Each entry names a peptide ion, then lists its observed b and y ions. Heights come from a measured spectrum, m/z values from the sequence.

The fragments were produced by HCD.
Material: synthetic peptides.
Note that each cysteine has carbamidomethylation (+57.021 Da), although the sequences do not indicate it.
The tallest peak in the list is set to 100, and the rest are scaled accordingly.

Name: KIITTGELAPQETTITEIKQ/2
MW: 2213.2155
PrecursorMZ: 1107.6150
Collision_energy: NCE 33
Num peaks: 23
147.076 19 y1
242.186 37 b2
275.171 81 y2
355.270 31 b3
388.255 28 y3
456.318 10 b4
517.298 6 y4
557.366 14 b5
614.387 6 b6
618.346 30 y5
641.356 10 b12 2+
731.430 9 y6
742.404 9 b14 2+
743.430 30 b7
832.477 12 y7
849.470 6 b16 2+
856.514 37 b8
927.551 100 b9
933.525 7 y8
1062.568 6 y9
1152.662 7 b11
1287.679 54 y11
1358.716 22 y12

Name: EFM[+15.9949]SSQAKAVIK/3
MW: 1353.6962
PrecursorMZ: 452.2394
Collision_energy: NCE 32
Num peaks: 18
147.113 69 y1
260.197 35 y2
277.118 4 b2
279.702 2 y5 2+
315.221 6 y6 2+
359.265 7 y3
379.250 10 y7 2+
422.766 47 y8 2+
430.302 30 y4
466.282 100 y9 2+
539.800 38 y10 2+
558.397 19 y5
613.334 4 y11 2+
629.434 41 y6
757.493 14 y7
844.525 10 y8
931.557 7 y9
996.445 1 b9

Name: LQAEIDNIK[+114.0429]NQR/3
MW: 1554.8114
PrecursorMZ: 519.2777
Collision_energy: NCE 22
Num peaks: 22
175.119 2 y1
242.150 28 b2
303.178 2 y2
313.187 3 b3
330.183 4 y4 2+
386.725 4 y5 2+
417.220 11 y3
442.230 2 b4
443.746 3 y6 2+
501.260 5 y7 2+
555.314 2 b5
557.802 8 y8 2+
622.323 9 y9 2+
657.842 100 y10 2+
659.358 17 y4
670.341 3 b6
721.871 12 y11 2+
772.442 3 y5
784.384 5 b7
886.485 3 y6
897.468 1 b8
1001.512 3 y7

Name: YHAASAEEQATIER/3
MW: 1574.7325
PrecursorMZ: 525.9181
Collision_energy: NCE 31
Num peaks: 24
175.119 18 y1
259.650 4 y4 2+
295.169 1 y5 2+
301.130 28 b2
304.162 27 y2
359.198 1 y6 2+
365.661 7 b7 2+
372.167 18 b3
417.246 31 y3
430.183 14 b8 2+
443.204 14 b4
494.212 3 b9 2+
518.293 88 y4
529.731 2 b10 2+
530.236 18 b5
589.330 100 y5
601.273 42 b6
717.389 36 y6
730.315 61 b7
846.432 12 y7
859.358 21 b8
975.474 1 y8
987.417 6 b9
1058.454 1 b10

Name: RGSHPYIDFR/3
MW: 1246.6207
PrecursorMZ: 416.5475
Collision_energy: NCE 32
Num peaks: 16
175.119 10 y1
214.130 2 b2
219.614 7 b4 2+
268.140 3 b5 2+
301.162 11 b3
322.187 100 y2
349.672 4 b6 2+
405.711 8 y6 2+
406.214 5 b7 2+
437.214 11 y3
438.221 76 b4
463.728 4 b8 2+
550.298 24 y4
713.362 33 y5
810.414 11 y6
811.421 5 b7

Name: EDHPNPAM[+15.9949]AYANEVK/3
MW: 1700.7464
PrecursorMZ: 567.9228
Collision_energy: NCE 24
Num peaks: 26
147.113 7 y1
246.181 7 y2
297.119 2 b5 2+
345.646 36 b6 2+
362.187 8 y6 2+
381.164 56 b7 2+
382.136 5 b3
397.706 4 y7 2+
454.682 59 b8 2+
471.223 26 y8 2+
489.267 11 y4
490.201 23 b9 2+
555.268 11 y10 2+
560.304 58 y5
571.732 6 b10 2+
593.231 72 b5
660.816 3 y12 2+
690.284 2 b6
723.367 60 y6
728.794 2 b13 2+
761.321 42 b7
794.404 95 y7
908.357 8 b8
941.440 100 y8
979.394 19 b9
1012.477 1 y9

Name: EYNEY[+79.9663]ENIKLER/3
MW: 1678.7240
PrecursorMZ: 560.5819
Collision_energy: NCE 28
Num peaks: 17
175.119 18 y1
273.174 4 y4 2+
293.113 11 b2
304.162 18 y2
329.716 3 y5 2+
386.737 14 y6 2+
417.246 38 y3
451.259 13 y7 2+
545.341 35 y4
572.774 100 y8 2+
637.295 70 y9 2+
658.425 10 y5
694.316 92 y10 2+
772.468 11 y6
775.848 8 y11 2+
901.510 9 y7
1144.540 10 y8

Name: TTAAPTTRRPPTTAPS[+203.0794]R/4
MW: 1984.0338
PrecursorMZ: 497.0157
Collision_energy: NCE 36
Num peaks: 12
175.119 2 y1
203.103 7 b2
515.264 1 y8 2+
527.294 6 b10 2+
547.629 11 y13 3+
571.308 20 y14 3+
593.315 1 y9 2+
594.987 100 y15 3+
628.669 34 y16 3+
712.386 2 b14 2+
760.913 2 b15 2+
1029.521 2 y8

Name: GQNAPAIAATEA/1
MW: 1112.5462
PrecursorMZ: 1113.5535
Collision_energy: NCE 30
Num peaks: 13
186.087 35 b2
300.130 47 b3
320.145 9 y3
371.167 73 b4
462.219 9 y5
468.220 19 b5
539.257 31 b6
575.304 8 y6
652.341 100 b7
723.378 55 b8
743.393 81 y8
794.416 34 b9
895.463 8 b10

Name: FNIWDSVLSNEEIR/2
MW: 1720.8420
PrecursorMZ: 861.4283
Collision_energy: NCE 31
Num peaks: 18
175.119 6 y1
262.119 100 b2
288.203 7 y2
375.203 22 b3
417.246 4 y3
546.288 3 y4
561.282 6 b4
660.331 9 y5
676.309 3 b5
747.363 35 y6
763.341 1 b6
860.447 43 y7
862.409 2 b7
959.516 15 y8
1046.548 33 y9
1161.575 47 y10
1347.654 44 y11
1460.738 8 y12

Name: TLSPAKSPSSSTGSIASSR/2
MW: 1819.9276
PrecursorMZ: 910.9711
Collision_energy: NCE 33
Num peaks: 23
175.119 2 y1
215.139 12 b2
302.171 8 b3
349.183 6 y3
435.240 2 b9 2+
470.261 2 b5
568.781 2 y12 2+
598.356 3 b6
676.344 16 y14 2+
677.358 4 y7
685.388 23 b7
711.863 3 y15 2+
760.389 67 y16 2+
778.405 3 y8
803.905 37 y17 2+
865.437 7 y9
952.469 9 y10
1039.501 4 y11
1136.554 100 y12
1223.586 72 y13
1351.681 10 y14
1422.718 7 y15
1519.771 8 y16

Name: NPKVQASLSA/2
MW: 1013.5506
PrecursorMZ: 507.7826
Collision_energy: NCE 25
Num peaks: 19
177.087 100 y2
212.103 2 b2
290.171 9 y3
319.685 3 b6 2+
340.198 3 b3
363.201 20 b7 2+
377.203 2 y4
419.743 14 b8 2+
439.266 6 b4
448.240 5 y5
450.761 7 y9 2+
463.259 40 b9 2+
567.325 10 b5
638.362 14 b6
675.367 1 y7
725.394 47 b7
838.478 70 b8
900.515 1 y9
925.510 2 b9

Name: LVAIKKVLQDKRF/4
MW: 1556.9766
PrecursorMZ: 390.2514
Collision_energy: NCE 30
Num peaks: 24
166.086 25 y1
213.160 17 b2
225.645 2 y3 2+
283.158 3 y4 2+
284.197 4 b3
322.187 7 y2
347.188 2 y5 2+
387.908 9 y9 3+
403.730 13 y6 2+
425.603 25 y10 3+
449.282 100 y11 3+
450.282 55 y3
453.264 13 y7 2+
482.305 62 y12 3+
517.311 44 y8 2+
565.309 21 y4
581.359 96 y9 2+
637.901 39 y10 2+
653.471 2 b6
673.419 32 y11 2+
693.368 22 y5
806.452 23 y6
905.520 23 y7
1033.615 9 y8